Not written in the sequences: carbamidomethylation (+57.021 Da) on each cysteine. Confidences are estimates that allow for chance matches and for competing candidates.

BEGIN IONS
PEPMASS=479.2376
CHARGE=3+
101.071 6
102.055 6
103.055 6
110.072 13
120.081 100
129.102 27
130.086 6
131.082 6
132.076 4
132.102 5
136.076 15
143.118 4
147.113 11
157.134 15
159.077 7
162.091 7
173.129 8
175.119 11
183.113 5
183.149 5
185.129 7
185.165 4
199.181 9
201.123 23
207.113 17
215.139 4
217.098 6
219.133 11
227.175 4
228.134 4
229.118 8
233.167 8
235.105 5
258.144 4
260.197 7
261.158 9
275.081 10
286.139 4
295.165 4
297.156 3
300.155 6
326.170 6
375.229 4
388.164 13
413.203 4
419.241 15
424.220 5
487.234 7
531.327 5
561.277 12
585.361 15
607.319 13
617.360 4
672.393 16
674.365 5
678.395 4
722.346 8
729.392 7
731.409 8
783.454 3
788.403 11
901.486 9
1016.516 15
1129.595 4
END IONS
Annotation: 175.119 = y1 +R, 419.241 = y3 +PF, 607.319 = y5 +ST, 722.346 = y6 +D, 275.081 = b2 +NC, 388.164 = b3 +I, 487.234 = b4 +V, 286.139 = STP internal, 101.071 = Q immonium, 120.081 = F immonium
Suggested sequence: NCIVQVDSTPFR - very high
Elemental formula: C61H98N18O20S | Mass error: -1.1 ppm | Matched intensity: 30% | Bond coverage: 7 of 11 | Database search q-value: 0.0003 | Protein match: 40S ribosomal protein S8 (NEMVEDRAFT_v1g195152, A7T0C1) | Residues: 99-110 | Measured neutral mass: 1434.691 Da | Order not shown by the fragments: N1-C2, Q5-V6, S8-T9, P10-F11

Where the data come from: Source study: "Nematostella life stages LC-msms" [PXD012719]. Derived from Nematostella vectensis. Enzyme used for proteolysis: trypsin. The instrument in this experiment was Q Exactive. Fragment peaks have been charge-reduced to 1+ wherever their charge could be determined.